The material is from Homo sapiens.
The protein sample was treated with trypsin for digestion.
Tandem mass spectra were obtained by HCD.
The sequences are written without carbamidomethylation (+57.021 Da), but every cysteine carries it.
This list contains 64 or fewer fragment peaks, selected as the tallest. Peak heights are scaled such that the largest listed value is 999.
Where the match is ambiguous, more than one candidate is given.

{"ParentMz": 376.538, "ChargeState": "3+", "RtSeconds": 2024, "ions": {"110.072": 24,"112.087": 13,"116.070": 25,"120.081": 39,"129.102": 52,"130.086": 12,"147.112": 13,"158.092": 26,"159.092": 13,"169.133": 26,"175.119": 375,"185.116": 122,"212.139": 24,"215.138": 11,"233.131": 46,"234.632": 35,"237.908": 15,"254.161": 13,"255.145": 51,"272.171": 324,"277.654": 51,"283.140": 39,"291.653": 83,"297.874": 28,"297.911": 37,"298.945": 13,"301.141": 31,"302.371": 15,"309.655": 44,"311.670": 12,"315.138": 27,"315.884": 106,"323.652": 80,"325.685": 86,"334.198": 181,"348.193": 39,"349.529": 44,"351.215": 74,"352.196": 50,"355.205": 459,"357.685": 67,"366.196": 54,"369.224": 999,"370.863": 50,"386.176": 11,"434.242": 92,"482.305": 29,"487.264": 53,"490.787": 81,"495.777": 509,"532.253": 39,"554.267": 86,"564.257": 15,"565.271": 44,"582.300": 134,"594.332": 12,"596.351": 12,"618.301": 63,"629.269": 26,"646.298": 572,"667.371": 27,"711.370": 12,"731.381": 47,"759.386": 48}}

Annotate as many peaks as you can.
175.12 y1 +R
272.17 y2 +P
369.22 y3 +P
185.12 y3²⁺
482.31 y4 +L
596.35 y5 +N
434.24 y7²⁺ +RD
490.79 y8²⁺ +I
532.25 b4
646.30 b5 +N
323.65 b5²⁺
759.39 b6 +L
158.09 y1-NH3
254.16 y2-H2O
255.15 y2-NH3
351.22 y3-H2O
352.20 y3-NH3
582.30 b5-CH4SO
629.27 b5-NH3
315.14 b5-NH3²⁺
233.13 a2
618.30 a5
731.38 a6
355.21 precursor-CH4SO³⁺
370.86 precursor-NH3³⁺
386.18 internal-RDN
112.09 imm(R-NH3)

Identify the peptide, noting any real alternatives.
M[Oxidation]IRDNLPPR [very strong, 99%]

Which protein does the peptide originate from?
Serine/threonine-protein kinase PAK 4 (PAK4, O96013), residues 526 to 534.

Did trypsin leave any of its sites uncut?
It contains 1, located after R3.

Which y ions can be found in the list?
y1, y2, y3, y4, y5, y7 and y8.

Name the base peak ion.
m/z 369.224 is y3: the last 3 residues (PPR), charge 1+.